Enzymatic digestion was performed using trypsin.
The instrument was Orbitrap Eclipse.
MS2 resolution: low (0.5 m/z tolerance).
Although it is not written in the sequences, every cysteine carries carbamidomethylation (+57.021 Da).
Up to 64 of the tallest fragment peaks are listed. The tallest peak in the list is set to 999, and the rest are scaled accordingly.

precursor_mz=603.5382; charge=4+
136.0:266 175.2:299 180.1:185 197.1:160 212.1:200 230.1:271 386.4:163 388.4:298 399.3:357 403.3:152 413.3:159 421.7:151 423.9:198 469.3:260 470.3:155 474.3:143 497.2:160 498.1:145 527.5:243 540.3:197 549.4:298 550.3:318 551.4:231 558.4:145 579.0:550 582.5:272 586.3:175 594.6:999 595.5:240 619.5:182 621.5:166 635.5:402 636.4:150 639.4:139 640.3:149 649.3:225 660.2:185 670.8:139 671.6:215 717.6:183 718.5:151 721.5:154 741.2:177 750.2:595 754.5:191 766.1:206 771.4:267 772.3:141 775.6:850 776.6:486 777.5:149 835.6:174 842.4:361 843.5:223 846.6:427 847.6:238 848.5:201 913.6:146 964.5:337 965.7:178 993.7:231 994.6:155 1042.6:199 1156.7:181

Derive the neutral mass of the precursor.
2410.124 Da, the result of (m/z minus 1.00728) times 4.

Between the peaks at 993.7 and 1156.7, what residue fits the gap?
Between the peaks lies a gap of 163.0, matching tyrosine (Y), for which the residue mass is 163.1.

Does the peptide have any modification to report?
Yes, record oxidation on M15.

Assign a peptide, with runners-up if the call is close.
SDEHSTNAAGTALYM(ox)APEVFKR
Confidence: confident, 99%

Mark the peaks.
136.0 → imm. Y
175.2 → y1
386.4 → b7^2
388.4 → y6^2
421.7 → b8^2
423.9 → y7^2
469.3 → b4
527.5 → b11-H2O^2
549.4 → y4
579.0 → y9^2
619.5 → b13-H2O^2 or y17^3
635.5 → y10^2
639.4 → b6-H2O
670.8 → y11^2
721.5 → y12^2
750.2 → y13^2
771.4 → b7
772.3 → b7 M+1
775.6 → y6
776.6 → y6 M+1
842.4 → b8
843.5 → b8 M+1
846.6 → y7
847.6 → y7 M+1
913.6 → b9
993.7 → y8
994.6 → y8 M+1
1156.7 → y9

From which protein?
non-specific serine/threonine protein kinase (CDPK6, S8EQY1), residues 1192 to 1213.

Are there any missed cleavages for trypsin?
1, located after K21.

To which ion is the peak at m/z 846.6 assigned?
m/z 846.6 represents y7, namely the last 7 residues (APEVFKR), charge 1+.